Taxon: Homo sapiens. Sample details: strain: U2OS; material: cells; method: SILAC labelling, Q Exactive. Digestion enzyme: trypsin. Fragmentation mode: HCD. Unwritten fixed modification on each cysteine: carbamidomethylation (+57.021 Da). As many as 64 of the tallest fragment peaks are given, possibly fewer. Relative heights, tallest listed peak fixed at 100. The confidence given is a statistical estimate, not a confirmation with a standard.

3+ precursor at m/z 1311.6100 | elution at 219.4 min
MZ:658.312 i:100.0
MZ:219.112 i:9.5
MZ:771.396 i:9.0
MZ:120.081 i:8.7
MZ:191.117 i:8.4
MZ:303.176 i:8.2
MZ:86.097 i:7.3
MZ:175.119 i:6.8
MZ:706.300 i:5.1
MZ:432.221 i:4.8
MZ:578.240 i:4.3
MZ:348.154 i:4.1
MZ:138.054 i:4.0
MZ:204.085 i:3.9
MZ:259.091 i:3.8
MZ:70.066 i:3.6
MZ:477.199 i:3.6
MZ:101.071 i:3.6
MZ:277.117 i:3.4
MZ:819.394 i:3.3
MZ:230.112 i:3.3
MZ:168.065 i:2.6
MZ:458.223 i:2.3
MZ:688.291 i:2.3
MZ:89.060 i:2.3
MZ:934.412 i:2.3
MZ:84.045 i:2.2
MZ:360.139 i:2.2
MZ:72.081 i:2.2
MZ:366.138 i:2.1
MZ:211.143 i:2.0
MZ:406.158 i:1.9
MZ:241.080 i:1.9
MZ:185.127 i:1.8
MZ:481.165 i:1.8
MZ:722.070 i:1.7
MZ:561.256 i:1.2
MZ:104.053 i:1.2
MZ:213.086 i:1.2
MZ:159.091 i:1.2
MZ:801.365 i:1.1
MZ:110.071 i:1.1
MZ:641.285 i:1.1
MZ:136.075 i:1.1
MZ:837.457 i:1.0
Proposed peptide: AFEETQIDIPGGGSHGGSTMSLWEVMQSDLIPEEQR isolated at M+1 (prob. 90%)
Formula: C168H259N45O60S2 | Explained intensity: 91% | Bonds covered: 13 of 35 | Protein: Plectin (PLEC, Q15149)
Assignments:
imm. P: 70.07
imm. V: 72.08
imm. E-H2O: 84.05
imm. L/I: 86.10
imm. Q: 101.07
imm. M: 104.05
imm. H: 110.07
imm. F: 120.08
imm. W: 159.09
y1+: 175.12
a2+: 191.12
internal IP: 211.14
b2+: 219.11
internal TQ: 230.11
internal EE-H2O: 241.08
internal EE: 259.09
internal FE: 277.12
y2+: 303.18
b3+: 348.15
internal EET: 360.14
internal FEE: 406.16
y3+: 432.22
internal TQID: 458.22
b4+: 477.20
y4+: 561.26
b5+: 578.24
y5-NH3+: 641.29
y5+: 658.31
b6-H2O+: 688.29
b6+: 706.30
y6+: 771.40
b7-H2O+: 801.37
b7+: 819.39
b8+: 934.41